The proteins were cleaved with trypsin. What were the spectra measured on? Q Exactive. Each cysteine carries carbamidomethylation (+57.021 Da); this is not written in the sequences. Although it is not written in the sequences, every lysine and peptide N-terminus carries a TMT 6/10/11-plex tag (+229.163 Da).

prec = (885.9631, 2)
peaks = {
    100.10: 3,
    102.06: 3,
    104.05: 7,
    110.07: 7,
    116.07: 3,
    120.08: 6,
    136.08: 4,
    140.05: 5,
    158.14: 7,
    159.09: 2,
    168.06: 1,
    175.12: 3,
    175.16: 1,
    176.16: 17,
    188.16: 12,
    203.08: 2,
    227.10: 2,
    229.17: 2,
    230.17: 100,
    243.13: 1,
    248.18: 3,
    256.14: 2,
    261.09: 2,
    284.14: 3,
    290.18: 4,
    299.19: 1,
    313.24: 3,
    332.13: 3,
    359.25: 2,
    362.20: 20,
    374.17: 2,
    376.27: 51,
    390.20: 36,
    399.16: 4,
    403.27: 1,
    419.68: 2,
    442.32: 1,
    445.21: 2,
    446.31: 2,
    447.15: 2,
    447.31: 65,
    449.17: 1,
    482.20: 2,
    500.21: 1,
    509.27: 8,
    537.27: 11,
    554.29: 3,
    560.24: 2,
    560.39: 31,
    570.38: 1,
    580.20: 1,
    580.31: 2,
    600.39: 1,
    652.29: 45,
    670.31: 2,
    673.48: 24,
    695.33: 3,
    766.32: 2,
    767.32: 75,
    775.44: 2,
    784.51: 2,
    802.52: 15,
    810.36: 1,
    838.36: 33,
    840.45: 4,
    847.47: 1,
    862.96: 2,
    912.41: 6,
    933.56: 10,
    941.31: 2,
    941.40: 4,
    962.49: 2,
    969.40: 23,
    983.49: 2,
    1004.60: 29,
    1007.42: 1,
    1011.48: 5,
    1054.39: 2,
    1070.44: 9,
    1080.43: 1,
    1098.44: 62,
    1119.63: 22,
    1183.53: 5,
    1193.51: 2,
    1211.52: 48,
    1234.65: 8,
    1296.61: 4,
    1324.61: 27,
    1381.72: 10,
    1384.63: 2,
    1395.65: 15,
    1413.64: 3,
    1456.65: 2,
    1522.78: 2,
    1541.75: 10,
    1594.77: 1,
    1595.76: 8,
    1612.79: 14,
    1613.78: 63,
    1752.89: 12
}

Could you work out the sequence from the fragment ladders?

Precursor (2+) at m/z 885.9631: neutral mass 1769.912 Da.

The y ladder begins at 19.018 (water plus a proton) and is read from the C-terminus:
y1 376.27: +357.25 = K(+229.16)
y2 447.31: +71.04 = A
y3 560.39: +113.08 = L/I
y4 673.48: +113.09 = L/I
y5 802.52: +129.04 = E
y6 933.56: +131.04 = M
y7 1004.60: +71.04 = A
y8 1119.63: +115.03 = D
y9 1234.65: +115.02 = D
y10 1381.72: +147.07 = F
What remains between the final y ion and the whole peptide (MH+)? 389.20 = C(+57.02) with the terminal +229.16

b series (read from the N-terminus; start 1.007, a proton):
b1 390.20: +389.19 = C(+57.02) with the terminal +229.16
b2 537.27: +147.07 = F
b3 652.29: +115.02 = D
b4 767.32: +115.03 = D
b5 838.36: +71.04 = A
b6 969.40: +131.04 = M
b7 1098.44: +129.04 = E
b8 1211.52: +113.08 = L/I
b9 1324.61: +113.09 = L/I
b10 1395.65: +71.04 = A
Interval from the last b ion to the full peptide (MH+ less H2O): 357.26 = K(+229.16)

So the match is CFDDAMELIAK, and its mass works out to 1769.910 Da. Caveat: nothing in these steps tells L from I.

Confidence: 0.99
Assignments: imm E at 102.06, imm M at 104.05, imm F at 120.08, internal AM at 203.08, intact tag at 230.17, internal EL at 243.13, internal ME at 261.09, internal AME at 332.13, y1-NH3+ at 359.25, a1+ at 362.20, internal MEL at 374.17, y1+ at 376.27, b1+ at 390.20, internal AMEL at 445.21, internal DAME at 447.15, y2+ at 447.31, internal FDDA at 449.17, a2+ at 509.27, b2+ at 537.27, y3+ at 560.39, b3+ at 652.29, y4+ at 673.48, b4+ at 767.32, y5-H2O+ at 784.51, y5+ at 802.52, a5+ at 810.36, b5+ at 838.36, y6+ at 933.56, a6+ at 941.40, b6+ at 969.40, y7+ at 1004.60, a7+ at 1070.44, b7-H2O+ at 1080.43, b7+ at 1098.44, y8+ at 1119.63, a8+ at 1183.53, b8-H2O+ at 1193.51, b8+ at 1211.52, y9+ at 1234.65, a9+ at 1296.61, b9+ at 1324.61, y10+ at 1381.72, b10+ at 1395.65